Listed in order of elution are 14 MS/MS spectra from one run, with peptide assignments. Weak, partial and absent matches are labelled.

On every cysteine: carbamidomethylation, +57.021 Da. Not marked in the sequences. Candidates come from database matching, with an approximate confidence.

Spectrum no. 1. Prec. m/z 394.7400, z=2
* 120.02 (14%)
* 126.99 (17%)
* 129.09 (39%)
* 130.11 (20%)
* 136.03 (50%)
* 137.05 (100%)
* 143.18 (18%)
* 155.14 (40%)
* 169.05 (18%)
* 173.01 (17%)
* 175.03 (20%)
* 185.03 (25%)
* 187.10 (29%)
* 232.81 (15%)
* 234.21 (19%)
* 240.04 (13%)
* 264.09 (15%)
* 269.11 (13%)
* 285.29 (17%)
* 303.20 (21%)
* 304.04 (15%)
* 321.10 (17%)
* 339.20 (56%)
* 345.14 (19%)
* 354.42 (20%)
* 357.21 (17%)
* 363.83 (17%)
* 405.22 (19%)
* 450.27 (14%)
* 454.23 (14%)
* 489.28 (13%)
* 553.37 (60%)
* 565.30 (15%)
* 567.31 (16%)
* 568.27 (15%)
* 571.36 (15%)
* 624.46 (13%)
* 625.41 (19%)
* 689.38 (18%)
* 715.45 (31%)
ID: VK[Label:13C(6)15N(2)]VDGPR[Label:13C(6)15N(4)], 0.99
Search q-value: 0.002
Interpreted peaks:
mz,ion
185.03,y1
264.09,y2-H2O
321.10,y3-H2O
339.20,y3
450.27,b4
454.23,y4
489.28,b5-H2O
553.37,y5
689.38,y6

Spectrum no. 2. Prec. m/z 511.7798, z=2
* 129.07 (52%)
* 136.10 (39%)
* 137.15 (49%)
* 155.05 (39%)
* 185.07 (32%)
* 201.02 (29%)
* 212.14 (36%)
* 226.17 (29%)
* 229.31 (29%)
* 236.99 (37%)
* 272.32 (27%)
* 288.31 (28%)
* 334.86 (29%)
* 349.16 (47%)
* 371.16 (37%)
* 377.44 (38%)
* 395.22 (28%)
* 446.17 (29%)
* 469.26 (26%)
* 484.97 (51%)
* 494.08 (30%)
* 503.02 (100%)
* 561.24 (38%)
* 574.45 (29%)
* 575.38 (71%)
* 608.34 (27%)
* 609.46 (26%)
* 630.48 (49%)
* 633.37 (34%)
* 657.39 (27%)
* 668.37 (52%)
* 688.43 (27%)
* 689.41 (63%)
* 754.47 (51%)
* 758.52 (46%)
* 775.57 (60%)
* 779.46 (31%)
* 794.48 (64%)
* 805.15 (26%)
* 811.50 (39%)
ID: CSSILLHGK[Label:13C(6)15N(2)], 0.99
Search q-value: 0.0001
Interpreted peaks:
mz,ion
137.15,y1-H2O
155.05,y1
212.14,y2
288.31,y5^2+
349.16,y3
503.02,precursor-H2O^2+
561.24,b5
575.38,y5
688.43,y6
775.57,y7
811.50,b7

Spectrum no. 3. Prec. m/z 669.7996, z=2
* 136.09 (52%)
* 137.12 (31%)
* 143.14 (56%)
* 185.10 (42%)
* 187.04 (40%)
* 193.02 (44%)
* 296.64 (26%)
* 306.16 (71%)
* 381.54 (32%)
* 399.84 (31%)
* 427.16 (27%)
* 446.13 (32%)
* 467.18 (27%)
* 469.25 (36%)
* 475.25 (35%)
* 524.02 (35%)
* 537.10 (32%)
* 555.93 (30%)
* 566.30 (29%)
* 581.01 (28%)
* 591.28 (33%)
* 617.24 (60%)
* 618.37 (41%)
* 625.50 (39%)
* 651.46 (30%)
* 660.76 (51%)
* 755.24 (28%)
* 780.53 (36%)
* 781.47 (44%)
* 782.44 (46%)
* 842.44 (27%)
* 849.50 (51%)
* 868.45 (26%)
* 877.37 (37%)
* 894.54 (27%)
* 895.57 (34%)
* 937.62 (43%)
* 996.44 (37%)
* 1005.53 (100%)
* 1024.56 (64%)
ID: VNEFGESYEEK[Label:13C(6)15N(2)], 0.40
Interpreted peaks:
mz,ion
136.09,immonium Y
660.76,precursor-H2O^2+
849.50,y7
996.44,y8

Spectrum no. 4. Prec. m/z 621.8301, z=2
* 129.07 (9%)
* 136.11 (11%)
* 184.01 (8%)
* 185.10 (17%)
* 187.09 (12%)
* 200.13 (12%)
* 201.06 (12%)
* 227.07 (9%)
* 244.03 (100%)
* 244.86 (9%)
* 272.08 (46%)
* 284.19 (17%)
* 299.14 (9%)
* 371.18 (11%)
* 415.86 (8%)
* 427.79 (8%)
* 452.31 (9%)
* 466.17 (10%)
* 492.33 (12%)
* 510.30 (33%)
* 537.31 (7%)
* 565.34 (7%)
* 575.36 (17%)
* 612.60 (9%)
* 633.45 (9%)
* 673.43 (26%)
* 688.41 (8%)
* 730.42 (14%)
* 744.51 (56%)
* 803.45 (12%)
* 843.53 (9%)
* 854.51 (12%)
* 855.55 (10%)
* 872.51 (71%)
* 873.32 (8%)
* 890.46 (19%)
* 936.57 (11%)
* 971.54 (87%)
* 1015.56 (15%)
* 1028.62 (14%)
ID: ITGQLESLESR[Label:13C(6)15N(4)], 0.99
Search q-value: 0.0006
Interpreted peaks:
mz,ion
185.10,y1
187.09,a2
244.03,a3
272.08,y2 or b3
565.34,y10^2+
730.42,y6
843.53,y7
971.54,y8
1028.62,y9

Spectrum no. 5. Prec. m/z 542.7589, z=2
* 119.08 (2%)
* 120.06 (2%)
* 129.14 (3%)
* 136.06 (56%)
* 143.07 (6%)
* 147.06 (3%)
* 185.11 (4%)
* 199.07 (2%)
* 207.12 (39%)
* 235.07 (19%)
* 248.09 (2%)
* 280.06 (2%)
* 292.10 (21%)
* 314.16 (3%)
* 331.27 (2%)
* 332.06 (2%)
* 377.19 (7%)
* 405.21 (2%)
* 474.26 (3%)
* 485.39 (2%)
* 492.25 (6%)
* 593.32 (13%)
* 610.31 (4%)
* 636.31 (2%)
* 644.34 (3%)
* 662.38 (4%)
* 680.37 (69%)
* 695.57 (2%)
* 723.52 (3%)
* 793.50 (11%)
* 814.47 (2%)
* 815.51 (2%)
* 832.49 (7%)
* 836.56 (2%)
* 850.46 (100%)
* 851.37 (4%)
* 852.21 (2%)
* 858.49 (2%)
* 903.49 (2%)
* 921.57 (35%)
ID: YAGLSTCFR[Label:13C(6)15N(4)], 0.99
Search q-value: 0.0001
Interpreted peaks:
mz,ion
120.06,immonium F
185.11,y1
207.12,a2
235.07,b2
292.10,b3
314.16,y2-H2O
405.21,b4
593.32,y4 or b6
662.38,y5-H2O
680.37,y5
793.50,y6
832.49,y7-H2O
850.46,y7
851.37,y7 isotope
903.49,y8-H2O
921.57,y8

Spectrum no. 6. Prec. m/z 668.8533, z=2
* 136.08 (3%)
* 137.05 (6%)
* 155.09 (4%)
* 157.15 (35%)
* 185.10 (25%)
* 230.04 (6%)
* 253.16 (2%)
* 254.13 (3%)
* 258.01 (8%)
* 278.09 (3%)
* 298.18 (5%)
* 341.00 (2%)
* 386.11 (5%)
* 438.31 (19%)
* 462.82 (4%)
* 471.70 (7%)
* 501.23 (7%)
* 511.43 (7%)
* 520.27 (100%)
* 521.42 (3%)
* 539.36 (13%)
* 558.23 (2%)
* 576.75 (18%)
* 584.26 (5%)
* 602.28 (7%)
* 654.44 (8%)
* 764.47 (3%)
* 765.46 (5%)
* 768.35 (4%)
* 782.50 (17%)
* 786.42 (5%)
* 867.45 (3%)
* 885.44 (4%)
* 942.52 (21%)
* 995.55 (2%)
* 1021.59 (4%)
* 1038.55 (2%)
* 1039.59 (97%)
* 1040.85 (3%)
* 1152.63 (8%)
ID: AILPCQDTPSVK[Label:13C(6)15N(2)], 0.99
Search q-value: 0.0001
Interpreted peaks:
mz,ion
155.09,y1
157.15,a2
185.10,b2
254.13,y2
298.18,b3
438.31,y4
462.82,y8-H2O^2+
471.70,y8^2+
511.43,y9-H2O^2+
520.27,y9^2+
539.36,y5
576.75,y10^2+
654.44,y6
764.47,y7-H2O
765.46,y7-NH3
782.50,y7
942.52,y8
1021.59,y9-H2O
1039.59,y9
1152.63,y10

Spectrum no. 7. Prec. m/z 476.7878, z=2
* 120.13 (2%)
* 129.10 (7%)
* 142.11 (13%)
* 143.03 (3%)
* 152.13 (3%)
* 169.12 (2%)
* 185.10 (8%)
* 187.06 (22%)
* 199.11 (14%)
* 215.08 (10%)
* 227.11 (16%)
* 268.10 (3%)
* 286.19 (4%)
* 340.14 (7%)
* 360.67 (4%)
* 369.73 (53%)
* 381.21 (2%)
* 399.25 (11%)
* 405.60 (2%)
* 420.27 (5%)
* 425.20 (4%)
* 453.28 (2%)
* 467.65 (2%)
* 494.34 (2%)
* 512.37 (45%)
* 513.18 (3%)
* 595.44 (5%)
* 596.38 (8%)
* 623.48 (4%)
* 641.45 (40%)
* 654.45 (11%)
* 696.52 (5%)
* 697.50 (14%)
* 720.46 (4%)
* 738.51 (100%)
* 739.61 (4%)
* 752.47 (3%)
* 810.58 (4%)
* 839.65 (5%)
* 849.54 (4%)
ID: ITPELLTR[Label:13C(6)15N(4)], 0.99
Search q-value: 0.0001
Interpreted peaks:
mz,ion
185.10,y1
187.06,a2
215.08,b2
268.10,y2-H2O
286.19,y2
369.73,y6^2+
381.21,y3-H2O
399.25,y3
420.27,y7^2+
494.34,y4-H2O
512.37,y4
513.18,y4 isotope
623.48,y5-H2O
641.45,y5
720.46,y6-H2O
738.51,y6
739.61,y6 isotope
839.65,y7

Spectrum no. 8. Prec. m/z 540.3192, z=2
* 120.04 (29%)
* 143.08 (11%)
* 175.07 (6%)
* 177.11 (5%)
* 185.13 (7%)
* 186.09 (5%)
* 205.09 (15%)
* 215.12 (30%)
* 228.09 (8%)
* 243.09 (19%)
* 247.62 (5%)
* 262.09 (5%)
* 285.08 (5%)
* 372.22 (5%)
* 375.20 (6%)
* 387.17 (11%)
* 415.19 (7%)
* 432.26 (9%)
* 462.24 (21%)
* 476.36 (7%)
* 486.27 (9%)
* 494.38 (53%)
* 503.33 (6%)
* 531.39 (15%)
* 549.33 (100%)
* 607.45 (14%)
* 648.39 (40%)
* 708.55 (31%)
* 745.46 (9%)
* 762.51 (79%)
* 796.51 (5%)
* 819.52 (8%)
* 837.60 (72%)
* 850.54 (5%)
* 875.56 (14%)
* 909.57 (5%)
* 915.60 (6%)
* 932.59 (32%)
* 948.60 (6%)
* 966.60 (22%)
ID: LEETLPVIR[Label:13C(6)15N(4)], 0.99
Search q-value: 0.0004
Interpreted peaks:
mz,ion
185.13,y1
215.12,a2
243.09,b2
247.62,y4^2+
372.22,b3
476.36,y4-H2O
494.38,y4
531.39,precursor-H2O^2+
607.45,y5
708.55,y6
819.52,y7-H2O
837.60,y7
948.60,y8-H2O
966.60,y8

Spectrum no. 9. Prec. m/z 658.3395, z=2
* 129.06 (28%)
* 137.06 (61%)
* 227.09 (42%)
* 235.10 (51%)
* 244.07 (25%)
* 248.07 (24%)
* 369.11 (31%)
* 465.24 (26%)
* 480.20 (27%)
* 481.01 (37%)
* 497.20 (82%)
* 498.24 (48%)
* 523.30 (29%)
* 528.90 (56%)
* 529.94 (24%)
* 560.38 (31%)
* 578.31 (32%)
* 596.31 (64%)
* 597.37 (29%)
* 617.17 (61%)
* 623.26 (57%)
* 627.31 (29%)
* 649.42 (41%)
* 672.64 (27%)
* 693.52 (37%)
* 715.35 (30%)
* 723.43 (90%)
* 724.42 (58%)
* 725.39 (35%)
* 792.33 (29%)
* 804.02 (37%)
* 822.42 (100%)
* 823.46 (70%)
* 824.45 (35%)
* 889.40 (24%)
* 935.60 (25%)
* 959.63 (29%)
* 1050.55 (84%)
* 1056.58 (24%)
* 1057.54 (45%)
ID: EK[Label:13C(6)15N(2)]DLEDLFYK[Label:13C(6)15N(2)], 0.99
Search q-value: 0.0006
Interpreted peaks:
mz,ion
137.06,y1-H2O
248.07,b2-H2O
465.24,y3
560.38,y4-H2O
578.31,y4
623.26,b5
649.42,precursor-H2O^2+
693.52,y5
822.42,y6
935.60,y7
1050.55,y8

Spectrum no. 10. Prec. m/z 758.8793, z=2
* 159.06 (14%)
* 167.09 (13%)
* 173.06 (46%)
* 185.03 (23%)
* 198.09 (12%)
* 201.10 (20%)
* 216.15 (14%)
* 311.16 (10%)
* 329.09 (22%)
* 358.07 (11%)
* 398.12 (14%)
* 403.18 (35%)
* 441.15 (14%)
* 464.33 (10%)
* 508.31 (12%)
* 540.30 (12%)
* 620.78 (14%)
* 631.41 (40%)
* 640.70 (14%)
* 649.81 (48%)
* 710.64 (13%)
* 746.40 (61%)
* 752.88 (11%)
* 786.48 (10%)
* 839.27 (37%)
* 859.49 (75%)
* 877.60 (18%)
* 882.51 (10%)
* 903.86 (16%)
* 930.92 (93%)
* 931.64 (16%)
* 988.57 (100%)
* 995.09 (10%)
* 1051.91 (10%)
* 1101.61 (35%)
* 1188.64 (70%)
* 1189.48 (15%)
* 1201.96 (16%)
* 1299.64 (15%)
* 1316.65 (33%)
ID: TVQSLEIDLDSMR[Label:13C(6)15N(4)], 0.99
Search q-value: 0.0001
Interpreted peaks:
mz,ion
167.09,y1-H2O
173.06,a2
201.10,b2
311.16,b3-H2O
329.09,b3
398.12,b4-H2O
403.18,y3
631.41,y5
746.40,y6
859.49,y7
988.57,y8
1101.61,y9
1188.64,y10
1189.48,y10 isotope
1299.64,y11-NH3
1316.65,y11

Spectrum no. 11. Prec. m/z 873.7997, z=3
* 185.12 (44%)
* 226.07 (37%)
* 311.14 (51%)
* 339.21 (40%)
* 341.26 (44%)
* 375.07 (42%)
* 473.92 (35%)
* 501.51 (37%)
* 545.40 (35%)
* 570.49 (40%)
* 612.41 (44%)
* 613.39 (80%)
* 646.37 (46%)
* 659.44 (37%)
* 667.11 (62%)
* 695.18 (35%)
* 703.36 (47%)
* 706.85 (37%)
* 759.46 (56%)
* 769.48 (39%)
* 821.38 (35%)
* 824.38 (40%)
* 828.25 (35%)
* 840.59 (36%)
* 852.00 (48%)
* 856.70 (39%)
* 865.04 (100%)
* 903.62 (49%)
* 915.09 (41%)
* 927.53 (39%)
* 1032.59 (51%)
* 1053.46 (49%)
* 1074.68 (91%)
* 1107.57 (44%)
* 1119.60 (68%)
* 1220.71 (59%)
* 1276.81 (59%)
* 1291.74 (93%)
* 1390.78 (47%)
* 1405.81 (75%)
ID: K[Label:13C(6)15N(2)]VTSVVFHPSQDLVFSASPDATIR[Label:13C(6)15N(4)], 0.80
Interpreted peaks:
mz,ion
185.12,y1
667.11,b12^2+ or y18^3+
769.48,y7 or b7
840.59,y8
927.53,y9
1074.68,y10

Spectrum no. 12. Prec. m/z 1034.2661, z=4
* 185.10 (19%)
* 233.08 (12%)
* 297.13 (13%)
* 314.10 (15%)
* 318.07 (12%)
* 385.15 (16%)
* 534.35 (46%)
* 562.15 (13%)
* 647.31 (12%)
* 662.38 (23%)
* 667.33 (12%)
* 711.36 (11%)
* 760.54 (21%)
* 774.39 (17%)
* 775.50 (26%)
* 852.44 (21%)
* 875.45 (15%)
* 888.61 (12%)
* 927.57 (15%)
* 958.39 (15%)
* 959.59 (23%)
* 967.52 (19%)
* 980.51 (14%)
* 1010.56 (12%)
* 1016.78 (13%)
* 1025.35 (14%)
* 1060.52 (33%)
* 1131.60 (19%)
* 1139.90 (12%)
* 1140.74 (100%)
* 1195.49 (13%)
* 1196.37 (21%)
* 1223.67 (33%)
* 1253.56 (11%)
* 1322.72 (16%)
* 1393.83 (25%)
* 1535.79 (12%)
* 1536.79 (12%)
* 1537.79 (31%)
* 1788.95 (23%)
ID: ALEAFDLDPAQWGVNVQPYSGSPANLAVYTALLQPHDR[Label:13C(6)15N(4)], 0.90
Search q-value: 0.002
Interpreted peaks:
mz,ion
185.10,y1 or b2
314.10,b3
385.15,b4
534.35,y4
647.31,b6
662.38,y5
760.54,b7
775.50,y6
875.45,b8
888.61,y7
959.59,y8
1010.56,y19^2+
1025.35,y28-H2O^3+ or b10-H2O
1060.52,y9
1131.60,y21-H2O^2+
1140.74,y21^2+
1223.67,y10
1322.72,y11
1393.83,y12
1537.79,b29^2+
1788.95,y16

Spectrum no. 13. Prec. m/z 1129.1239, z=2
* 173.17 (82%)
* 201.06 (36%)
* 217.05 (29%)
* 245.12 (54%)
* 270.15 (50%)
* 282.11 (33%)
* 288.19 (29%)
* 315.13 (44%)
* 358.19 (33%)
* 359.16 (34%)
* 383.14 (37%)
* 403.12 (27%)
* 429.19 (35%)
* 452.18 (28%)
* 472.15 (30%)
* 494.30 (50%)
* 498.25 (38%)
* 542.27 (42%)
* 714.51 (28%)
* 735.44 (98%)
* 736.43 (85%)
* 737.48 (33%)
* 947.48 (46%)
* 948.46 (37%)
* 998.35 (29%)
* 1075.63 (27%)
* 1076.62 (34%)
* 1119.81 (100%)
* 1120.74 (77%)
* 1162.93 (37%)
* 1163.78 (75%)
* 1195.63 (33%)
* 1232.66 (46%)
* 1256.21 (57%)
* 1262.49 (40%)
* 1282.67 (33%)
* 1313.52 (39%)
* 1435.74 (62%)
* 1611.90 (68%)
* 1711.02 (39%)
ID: VGQYVVDLTSFEQLALPVLR[Label:13C(6)15N(4)], 0.70
Interpreted peaks:
mz,ion
494.30,y4
947.48,a9
1119.81,precursor-H2O^2+
1195.63,y10
1282.67,y11
1611.90,y14
1711.02,y15

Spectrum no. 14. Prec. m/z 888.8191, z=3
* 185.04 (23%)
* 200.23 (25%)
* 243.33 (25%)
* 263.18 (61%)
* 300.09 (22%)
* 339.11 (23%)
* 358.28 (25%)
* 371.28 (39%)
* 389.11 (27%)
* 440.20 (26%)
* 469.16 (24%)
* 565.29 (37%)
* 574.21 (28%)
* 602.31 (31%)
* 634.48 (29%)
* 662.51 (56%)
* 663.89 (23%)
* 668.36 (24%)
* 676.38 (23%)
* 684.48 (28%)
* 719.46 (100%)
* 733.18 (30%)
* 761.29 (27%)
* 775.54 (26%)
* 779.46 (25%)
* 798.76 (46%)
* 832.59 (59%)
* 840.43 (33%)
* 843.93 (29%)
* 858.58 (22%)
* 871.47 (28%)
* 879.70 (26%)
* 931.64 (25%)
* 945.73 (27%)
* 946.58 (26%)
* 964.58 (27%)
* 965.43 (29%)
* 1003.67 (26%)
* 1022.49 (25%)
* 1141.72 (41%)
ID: FSSAVGLVTIVECCPVLLGPPLLGR[Label:13C(6)15N(4)], 0.90
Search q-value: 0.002
Interpreted peaks:
mz,ion
185.04,y1
565.29,y5
602.31,b12^2+
634.48,a7
662.51,y6
719.46,y7
761.29,b8
832.59,y8
945.73,y9
964.58,b18-H2O^2+
1141.72,y11

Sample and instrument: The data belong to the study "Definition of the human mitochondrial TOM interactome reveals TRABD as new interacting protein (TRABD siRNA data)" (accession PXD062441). Sample origin: Homo sapiens. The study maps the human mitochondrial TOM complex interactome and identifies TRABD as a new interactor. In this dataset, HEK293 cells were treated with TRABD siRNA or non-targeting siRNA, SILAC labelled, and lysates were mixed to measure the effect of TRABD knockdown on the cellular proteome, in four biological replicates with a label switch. Conditions of this sample: strain: HEK293 Flp-In T-REx; material: whole cell lysate; medium: SILAC DMEM high glucose with 10% dialyzed FBS; time: 72 h after siRNA transfection; silac mix: TRABD siRNA versus non-targeting siRNA. The protein sample was treated with trypsin for digestion. Instrument used: Orbitrap Ascend. Fragmentation used: HCD. Low-resolution MS/MS; allow 0.5 m/z on fragment masses.